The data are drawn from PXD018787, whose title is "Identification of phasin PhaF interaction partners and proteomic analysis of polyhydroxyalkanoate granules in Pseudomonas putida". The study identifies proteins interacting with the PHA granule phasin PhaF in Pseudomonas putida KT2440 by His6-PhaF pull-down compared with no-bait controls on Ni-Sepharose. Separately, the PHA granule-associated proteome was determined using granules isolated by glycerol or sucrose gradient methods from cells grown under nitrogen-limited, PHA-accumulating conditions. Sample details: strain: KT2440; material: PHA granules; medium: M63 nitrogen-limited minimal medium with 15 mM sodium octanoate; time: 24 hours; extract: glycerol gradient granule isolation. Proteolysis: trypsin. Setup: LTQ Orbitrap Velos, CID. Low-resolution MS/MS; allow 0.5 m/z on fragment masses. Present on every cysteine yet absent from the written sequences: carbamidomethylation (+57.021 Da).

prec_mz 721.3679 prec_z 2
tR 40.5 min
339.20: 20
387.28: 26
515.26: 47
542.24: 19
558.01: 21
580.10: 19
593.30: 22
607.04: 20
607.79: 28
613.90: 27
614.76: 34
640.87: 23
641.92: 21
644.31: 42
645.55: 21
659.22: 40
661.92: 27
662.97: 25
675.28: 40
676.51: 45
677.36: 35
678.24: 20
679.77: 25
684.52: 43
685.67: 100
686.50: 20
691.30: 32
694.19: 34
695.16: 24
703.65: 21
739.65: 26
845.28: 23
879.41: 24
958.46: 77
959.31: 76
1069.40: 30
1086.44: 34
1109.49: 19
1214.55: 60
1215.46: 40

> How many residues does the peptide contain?
Residues: 13.

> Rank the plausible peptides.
{"QVGAQNEAEQVLR": 0.99}

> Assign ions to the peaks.
y3+	387.28
y4+	515.26
y5+	644.31
y8+	958.46
y9+	1086.44
y11+	1214.55
y11++	607.79
y9-NH3+	1069.40
b4-NH3+	339.20
y11+ iso1	1215.46